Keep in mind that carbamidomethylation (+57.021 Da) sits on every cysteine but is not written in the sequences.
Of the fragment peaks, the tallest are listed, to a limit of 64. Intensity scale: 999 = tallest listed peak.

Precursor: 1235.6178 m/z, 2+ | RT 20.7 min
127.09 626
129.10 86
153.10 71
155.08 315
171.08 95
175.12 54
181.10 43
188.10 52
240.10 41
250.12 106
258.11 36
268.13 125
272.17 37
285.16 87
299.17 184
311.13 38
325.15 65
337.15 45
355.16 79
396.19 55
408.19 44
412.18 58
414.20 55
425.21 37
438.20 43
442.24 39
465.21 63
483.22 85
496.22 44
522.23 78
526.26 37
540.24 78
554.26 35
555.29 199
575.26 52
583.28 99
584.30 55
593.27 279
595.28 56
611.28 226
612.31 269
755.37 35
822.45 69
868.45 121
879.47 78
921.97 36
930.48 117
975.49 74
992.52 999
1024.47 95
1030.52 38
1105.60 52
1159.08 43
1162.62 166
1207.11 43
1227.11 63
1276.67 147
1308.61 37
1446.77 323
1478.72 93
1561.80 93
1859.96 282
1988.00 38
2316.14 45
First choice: GPP[Oxidation]GSAGAP[Oxidation]GKDGLNGLP[Oxidation]GPIGP[Oxidation]P[Oxidation]GPR 70%
What each peak is:
| m/z | ion |
|---|---|
| 175.12 | y(1) |
| 272.17 | y(2) |
| 442.24 | y(4) |
| 555.29 | y(5) |
| 612.31 | y(6) |
| 822.45 | y(8) |
| 879.47 | y(9) |
| 992.52 | y(10) |
| 1105.60 | y(11) |
| 1162.62 | y(12) |
| 1276.67 | y(13) |
| 1446.77 | y(15) |
| 1561.80 | y(16) |
| 1859.96 | y(19) |
| 930.48 | y(19)^2+ |
| 2316.14 | y(25) |
| 1207.11 | y(26)^2+ |
| 155.08 | b(2) |
| 268.13 | b(3) |
| 325.15 | b(4) |
| 412.18 | b(5) |
| 483.22 | b(6) |
| 540.24 | b(7) |
| 611.28 | b(8) |
| 1024.47 | b(12) |
| 1308.61 | b(15) |
| 1478.72 | b(17) |
| 425.21 | y(4)-NH3 |
| 595.28 | y(6)-NH3 |
| 975.49 | y(10)-NH3 |
| 921.97 | y(19)-NH3^2+ |
| 250.12 | b(3)-H2O |
| 465.21 | b(6)-H2O |
| 522.23 | b(7)-H2O |
| 593.27 | b(8)-H2O |
| 127.09 | a(2) |
| 583.28 | a(8) |
| 1227.11 | prec-NH3^2+ |
| 171.08 | int(P[Oxidation]G) |
| 240.10 | int(P[Oxidation]GS-H2O) |
| 258.11 | int(P[Oxidation]GS) |
| 285.16 | int(GLN) |
| 299.17 | int(P[Oxidation]GK) |
| 355.16 | int(PP[Oxidation]GS) |
| 414.20 | int(P[Oxidation]GKD) |
| 584.30 | int(P[Oxidation]GKDGL) |

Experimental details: This sample is of Homo sapiens origin. Laser capture microdissection of IFM or fascicle from 8 µm longitudinal sections, in-solution tryptic digestion, nanoLC (Ultimate 3000) on Q Exactive Orbitrap MS/MS. Proteolysis: trypsin. Instrument | Q Exactive.